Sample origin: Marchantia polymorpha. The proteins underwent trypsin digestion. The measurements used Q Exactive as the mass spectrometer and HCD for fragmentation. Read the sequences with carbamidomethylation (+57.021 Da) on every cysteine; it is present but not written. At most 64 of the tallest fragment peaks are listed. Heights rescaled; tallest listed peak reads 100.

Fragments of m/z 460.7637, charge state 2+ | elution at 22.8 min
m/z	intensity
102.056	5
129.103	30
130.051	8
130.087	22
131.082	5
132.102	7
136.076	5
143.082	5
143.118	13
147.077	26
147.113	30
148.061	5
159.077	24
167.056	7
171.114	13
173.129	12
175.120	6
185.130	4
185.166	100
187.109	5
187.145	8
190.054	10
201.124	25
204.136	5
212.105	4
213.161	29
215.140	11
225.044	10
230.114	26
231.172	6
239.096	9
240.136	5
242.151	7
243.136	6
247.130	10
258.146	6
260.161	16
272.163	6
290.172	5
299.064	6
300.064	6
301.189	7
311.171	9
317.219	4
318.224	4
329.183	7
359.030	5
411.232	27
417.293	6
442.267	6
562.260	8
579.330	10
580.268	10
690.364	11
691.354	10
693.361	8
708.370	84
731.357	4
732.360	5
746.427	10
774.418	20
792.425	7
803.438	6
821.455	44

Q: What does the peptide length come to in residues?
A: 7 residues in total.

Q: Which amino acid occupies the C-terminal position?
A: Lysine [K].

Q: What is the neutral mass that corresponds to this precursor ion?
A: 919.513 Da, the result of (m/z minus 1.00728) times 2.

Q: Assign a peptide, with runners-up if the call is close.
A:
  VIERFEK 95%

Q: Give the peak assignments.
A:
mz,ion
185.17,a2
708.37,y5
821.46,y6
147.11,y1
129.10,y1-H2O
213.16,b2
411.23,y6^2
130.09,y1-NH3
774.42,b6
215.14,internal IE-CO
690.36,y5-H2O
579.33,y4
746.43,a6
562.26,internal ERFE
258.15,y2-H2O
803.44,y6-H2O
243.14,internal IE
102.06,immonium E